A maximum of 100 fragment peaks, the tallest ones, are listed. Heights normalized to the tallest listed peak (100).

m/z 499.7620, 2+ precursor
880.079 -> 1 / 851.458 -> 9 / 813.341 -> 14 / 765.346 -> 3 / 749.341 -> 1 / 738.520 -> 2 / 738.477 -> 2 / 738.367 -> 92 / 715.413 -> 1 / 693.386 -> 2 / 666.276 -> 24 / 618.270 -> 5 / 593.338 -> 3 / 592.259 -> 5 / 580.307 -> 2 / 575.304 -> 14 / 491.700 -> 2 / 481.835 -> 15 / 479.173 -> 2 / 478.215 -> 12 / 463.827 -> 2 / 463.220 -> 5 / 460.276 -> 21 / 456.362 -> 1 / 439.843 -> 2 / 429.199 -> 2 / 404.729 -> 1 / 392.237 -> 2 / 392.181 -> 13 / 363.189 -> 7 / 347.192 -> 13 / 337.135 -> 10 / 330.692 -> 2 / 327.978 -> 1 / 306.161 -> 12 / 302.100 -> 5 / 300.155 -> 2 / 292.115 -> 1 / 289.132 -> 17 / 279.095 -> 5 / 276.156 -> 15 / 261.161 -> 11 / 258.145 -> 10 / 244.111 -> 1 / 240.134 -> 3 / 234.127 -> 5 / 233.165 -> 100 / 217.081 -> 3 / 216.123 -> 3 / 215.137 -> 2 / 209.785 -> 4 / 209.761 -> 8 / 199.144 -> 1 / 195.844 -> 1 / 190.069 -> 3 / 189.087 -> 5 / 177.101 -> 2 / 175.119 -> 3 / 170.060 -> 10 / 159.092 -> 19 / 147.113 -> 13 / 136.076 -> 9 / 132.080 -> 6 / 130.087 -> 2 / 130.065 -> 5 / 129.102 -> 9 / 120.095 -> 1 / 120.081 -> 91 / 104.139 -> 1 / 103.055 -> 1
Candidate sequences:
  FIYDLAEK, 0.99
Modified residues: none | Monoisotopic mass: 997.5120 Da | Precursor mass error: -2.6 ppm | Cleavages seen: 7 of 7 | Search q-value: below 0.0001 | Order not shown by the fragments: none
Assignments:
120.081 → immonium F
129.102 → y1-18
130.087 → y1-17
136.076 → immonium Y
147.113 → y1
233.165 → a2
258.145 → y2-18
261.161 → b2
276.156 → y2
279.095 → internal YD
300.155 → internal DLA
347.192 → y3
392.181 → internal IYD
429.199 → internal DLAE
460.276 → y4
463.220 → internal YDLA
575.304 → y5
738.367 → y6
851.458 → y7
Probably mixed in: WFGMDSEK [z=2] - y3 363.189, y4 478.215, y6 666.276, y7 813.341

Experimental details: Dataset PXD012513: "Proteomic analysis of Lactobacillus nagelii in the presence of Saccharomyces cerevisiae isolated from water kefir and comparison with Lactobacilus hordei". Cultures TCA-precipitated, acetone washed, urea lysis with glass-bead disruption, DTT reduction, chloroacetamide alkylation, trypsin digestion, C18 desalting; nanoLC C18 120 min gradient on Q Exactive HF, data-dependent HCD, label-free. The sample: organism: Liquorilactobacillus hordei; strain: TMW 1.1822; material: whole culture cells; treatment: none (single culture); time: 10 hour; medium: water kefir medium. The enzyme used for digestion was trypsin. Precursors were fragmented using HCD; instrument: Q Exactive HF.